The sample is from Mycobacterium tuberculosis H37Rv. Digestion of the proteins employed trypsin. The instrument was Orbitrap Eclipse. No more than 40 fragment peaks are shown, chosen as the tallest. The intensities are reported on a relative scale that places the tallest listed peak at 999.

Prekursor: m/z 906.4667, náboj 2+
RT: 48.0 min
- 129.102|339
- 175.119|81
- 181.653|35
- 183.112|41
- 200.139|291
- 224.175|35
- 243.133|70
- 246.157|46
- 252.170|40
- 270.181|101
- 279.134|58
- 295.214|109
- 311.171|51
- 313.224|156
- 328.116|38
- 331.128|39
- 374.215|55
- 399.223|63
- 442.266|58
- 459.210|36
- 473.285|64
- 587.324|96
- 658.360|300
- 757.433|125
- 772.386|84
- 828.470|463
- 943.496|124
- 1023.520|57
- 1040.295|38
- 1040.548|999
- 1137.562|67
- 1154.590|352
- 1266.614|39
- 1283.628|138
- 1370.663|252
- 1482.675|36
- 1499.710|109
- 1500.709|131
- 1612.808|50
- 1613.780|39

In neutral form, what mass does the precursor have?
The neutral mass is 1810.919 Da, from (m/z − 1.00728) × 2.

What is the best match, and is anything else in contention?
* AKIESENPDAVANVQAR	0.99

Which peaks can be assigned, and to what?
175.119 (y1), 183.112 (b2-NH3), 200.139 (b2), 243.133 (IE internal), 246.157 (y2), 295.214 (b3-H2O), 313.224 (b3), 374.215 (y3), 442.266 (b4), 459.210 (IESE internal), 473.285 (y4), 587.324 (y5), 658.360 (y6), 757.433 (y7), 772.386 (b7), 828.470 (y8), 943.496 (y9), 1023.520 (y10-NH3), 1040.548 (y10), 1266.614 (y12-NH3), 1283.628 (y12), 1370.663 (y13), 1482.675 (y14-NH3), 1499.710 (y14), 1500.709 (y14 isotope), 1612.808 (y15)

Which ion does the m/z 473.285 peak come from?
m/z 473.285 corresponds to y4, i.e. the last 4 residues (VQAR), charge 1+.